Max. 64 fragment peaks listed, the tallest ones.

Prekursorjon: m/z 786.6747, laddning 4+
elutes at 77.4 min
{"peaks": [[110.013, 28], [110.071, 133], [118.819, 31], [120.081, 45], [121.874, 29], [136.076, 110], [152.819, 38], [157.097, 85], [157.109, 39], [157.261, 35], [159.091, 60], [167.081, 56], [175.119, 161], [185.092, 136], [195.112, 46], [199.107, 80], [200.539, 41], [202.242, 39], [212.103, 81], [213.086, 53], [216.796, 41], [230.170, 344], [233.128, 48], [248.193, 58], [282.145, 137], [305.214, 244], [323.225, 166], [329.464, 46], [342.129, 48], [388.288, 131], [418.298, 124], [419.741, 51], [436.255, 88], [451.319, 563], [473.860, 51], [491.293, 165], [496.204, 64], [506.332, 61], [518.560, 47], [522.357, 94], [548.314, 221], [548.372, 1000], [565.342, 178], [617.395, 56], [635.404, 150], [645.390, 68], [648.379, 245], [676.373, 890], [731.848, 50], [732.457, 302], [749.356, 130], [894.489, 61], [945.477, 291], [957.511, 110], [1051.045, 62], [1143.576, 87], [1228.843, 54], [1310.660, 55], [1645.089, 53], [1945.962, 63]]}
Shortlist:
- [TMTpro]-WGQPPSPTPVPRPPDADPNTPSPK[TMTpro] (fairly confident)
Elemental formula: C130[13C]14H221N33[15N]4O41
Calculated mass: 3142.6697 Da
Precursor mass error: +0.0 ppm
Bond coverage: 8 of 23
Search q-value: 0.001
Source protein: Chromodomain-helicase-DNA-binding protein 4 (Chd4, Q6PDQ2)
Residues: 503-526
Precursor neutral mass: 3142.670 Da
Peak annotations: 157.097 internal-PS-CO, 159.091 immonium W, 167.081 internal-PS-H2O, 185.092 internal-PS, 195.112 internal-PP, 199.107 internal-PT, 212.103 internal-PN, 213.086 internal-PD, 282.145 internal-PPS, 305.214 whole tag, 451.319 y1, 491.293 b1, 496.204 internal-PPDAD, 548.314 b2, 548.372 y2, 617.395 y3-H2O, 635.404 y3, 648.379 a3, 676.373 b3, 732.457 y4, 957.511 b6

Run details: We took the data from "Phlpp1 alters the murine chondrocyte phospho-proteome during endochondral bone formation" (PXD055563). Species sampled: Mus musculus. The sample: material: chondrocytes; extract: total protein (unenriched); fraction: 08. The proteins were cleaved with trypsin. For these measurements the instrument was Orbitrap Fusion Lumos.